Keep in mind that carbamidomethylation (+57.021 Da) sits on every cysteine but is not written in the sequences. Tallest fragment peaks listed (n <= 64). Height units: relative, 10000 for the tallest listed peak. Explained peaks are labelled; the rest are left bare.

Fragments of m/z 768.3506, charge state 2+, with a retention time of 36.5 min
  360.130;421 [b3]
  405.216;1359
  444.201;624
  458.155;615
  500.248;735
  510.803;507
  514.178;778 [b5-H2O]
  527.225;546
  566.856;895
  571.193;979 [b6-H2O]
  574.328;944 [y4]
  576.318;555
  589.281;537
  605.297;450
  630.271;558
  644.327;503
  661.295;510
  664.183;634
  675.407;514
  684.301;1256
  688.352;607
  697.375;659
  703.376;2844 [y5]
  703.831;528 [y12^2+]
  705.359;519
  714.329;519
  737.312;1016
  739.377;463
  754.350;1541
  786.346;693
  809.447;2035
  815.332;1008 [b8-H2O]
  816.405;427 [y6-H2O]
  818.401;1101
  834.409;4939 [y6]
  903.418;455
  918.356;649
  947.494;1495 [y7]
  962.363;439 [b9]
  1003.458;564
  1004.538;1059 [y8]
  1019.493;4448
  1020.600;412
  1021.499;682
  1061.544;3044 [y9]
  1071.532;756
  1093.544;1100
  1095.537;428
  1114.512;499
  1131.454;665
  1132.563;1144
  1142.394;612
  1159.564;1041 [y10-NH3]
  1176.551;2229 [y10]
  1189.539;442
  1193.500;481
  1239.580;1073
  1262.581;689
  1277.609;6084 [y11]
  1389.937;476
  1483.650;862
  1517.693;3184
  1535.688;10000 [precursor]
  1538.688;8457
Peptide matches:
1) EETDGGLMEWLQK (very strong, 99%)
Mods: none
Formula: C66H102N16O24S
Theoretical neutral mass: 1534.6974 Da
Precursor error: -7.0 ppm
Explained intensity: 44%
Protein: NAD(P)-binding protein (PDIGIT_LOCUS3759, A0A9W4U997)
Protein positions: 413-425
Organism: Periconia digitata
Measured neutral mass: 1534.687 Da
Order not fixed by the main ion series: W10-K13

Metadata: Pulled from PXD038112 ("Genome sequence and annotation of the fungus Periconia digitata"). The sample was taken from Periconia digitata. Sample conditions: strain: Y3 (CNCM I-4278); material: mycelium. The proteins underwent trypsin digestion. What were the spectra measured on? timsTOF Pro.